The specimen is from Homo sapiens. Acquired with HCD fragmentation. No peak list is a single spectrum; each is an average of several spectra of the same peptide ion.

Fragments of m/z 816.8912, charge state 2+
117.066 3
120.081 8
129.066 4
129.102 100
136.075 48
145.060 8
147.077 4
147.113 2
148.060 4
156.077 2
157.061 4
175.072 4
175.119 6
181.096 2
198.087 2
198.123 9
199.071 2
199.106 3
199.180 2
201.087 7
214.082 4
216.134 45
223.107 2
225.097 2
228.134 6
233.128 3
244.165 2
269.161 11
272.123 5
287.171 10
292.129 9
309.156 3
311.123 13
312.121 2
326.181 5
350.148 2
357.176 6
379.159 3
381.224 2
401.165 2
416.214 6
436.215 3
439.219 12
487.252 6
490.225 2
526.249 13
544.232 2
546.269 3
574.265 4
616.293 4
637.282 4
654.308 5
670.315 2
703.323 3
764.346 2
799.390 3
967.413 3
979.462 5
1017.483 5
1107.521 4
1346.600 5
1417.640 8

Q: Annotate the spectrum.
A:
136.075	immonium Y
148.060	y1
198.123	b2-H2O
199.106	b2-NH3
201.087	int AE
216.134	b2
269.161	b3-H2O
272.123	int AEA
287.171	b3
292.129	int YQ
311.123	y2
312.121	y2 iso1
379.159	int YQS
401.165	int AEAE
416.214	b4
439.219	y3
487.252	b5
526.249	y4
616.293	b6
637.282	y5-NH3
654.308	y5
703.323	b7
799.390	b8-NH3
979.462	b9
1017.483	y8
1107.521	b10
1346.600	y11
1417.640	y12

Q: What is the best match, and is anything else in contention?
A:
1. SKAEAESLYQSKYE - 99%

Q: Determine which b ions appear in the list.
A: b2, b3, b4, b5, b6, b7, b9 and b10.

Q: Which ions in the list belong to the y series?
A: y1, y2, y3, y4, y5, y8, y11 and y12.

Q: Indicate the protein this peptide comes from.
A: Keratin, type II cytoskeletal 1 (KRT1, P04264), residues 365 to 378.